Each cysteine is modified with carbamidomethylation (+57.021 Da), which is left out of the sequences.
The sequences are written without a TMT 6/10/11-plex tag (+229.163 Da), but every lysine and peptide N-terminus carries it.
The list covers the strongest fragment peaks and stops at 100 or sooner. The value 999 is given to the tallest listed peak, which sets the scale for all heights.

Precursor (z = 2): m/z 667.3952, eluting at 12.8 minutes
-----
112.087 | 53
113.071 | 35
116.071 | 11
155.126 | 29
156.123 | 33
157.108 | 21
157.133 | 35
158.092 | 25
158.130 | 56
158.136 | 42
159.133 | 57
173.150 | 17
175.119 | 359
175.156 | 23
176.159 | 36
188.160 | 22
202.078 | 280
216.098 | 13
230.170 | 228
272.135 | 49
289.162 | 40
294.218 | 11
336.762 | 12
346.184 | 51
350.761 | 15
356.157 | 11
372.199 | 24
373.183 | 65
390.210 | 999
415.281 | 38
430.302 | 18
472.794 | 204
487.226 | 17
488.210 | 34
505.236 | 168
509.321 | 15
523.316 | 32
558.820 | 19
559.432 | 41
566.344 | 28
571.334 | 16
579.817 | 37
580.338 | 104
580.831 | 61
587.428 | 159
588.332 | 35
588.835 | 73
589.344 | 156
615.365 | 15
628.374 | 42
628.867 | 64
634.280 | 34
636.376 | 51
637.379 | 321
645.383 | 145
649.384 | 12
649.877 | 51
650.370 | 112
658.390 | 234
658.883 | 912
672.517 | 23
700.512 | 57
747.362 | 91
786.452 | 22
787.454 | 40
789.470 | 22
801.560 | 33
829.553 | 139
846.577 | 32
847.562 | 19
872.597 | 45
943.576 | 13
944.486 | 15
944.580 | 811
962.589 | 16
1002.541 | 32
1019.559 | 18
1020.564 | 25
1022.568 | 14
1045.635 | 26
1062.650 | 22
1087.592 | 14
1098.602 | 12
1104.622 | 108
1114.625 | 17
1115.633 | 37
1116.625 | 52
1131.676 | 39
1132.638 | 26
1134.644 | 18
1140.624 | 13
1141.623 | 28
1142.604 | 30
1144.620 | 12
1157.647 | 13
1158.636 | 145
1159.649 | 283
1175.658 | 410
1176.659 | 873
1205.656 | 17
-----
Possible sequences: {"KLEDTNR": 0.99}
Formula: C51[13C]8H102N14[15N]2O18; Calculated mass: 1332.7767 Da; Error: -0.6 ppm; Backbone bonds with an ion: 6 of 6; Measured neutral mass: 1332.776 Da
Peak identities: 112.087 immonium R-NH3, 157.108 y_1-H2O, 158.092 y_1-NH3, 175.119 y_1, 216.098 internal TN, 230.170 cleaved tag, 272.135 y_2-NH3, 289.162 y_2, 372.199 y_3-H2O, 373.183 y_3-NH3, 390.210 y_3, 472.794 b_4++, 487.226 y_4-H2O, 488.210 y_4-NH3, 505.236 y_4, 523.316 b_5++, 559.432 a_1, 571.334 b_6-H2O++, 580.338 b_6++, 587.428 b_1, 634.280 y_5, 658.390 prec-H2O++, 658.883 prec-NH3++, 672.517 a_2, 700.512 b_2, 747.362 y_6, 801.560 a_3, 829.553 b_3, 944.580 b_4, 1045.635 b_5

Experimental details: organism=Chryseobacterium sp. P567. The digesting enzyme was trypsin. The instrument was Orbitrap Exploris 480, and the fragmentation method was HCD.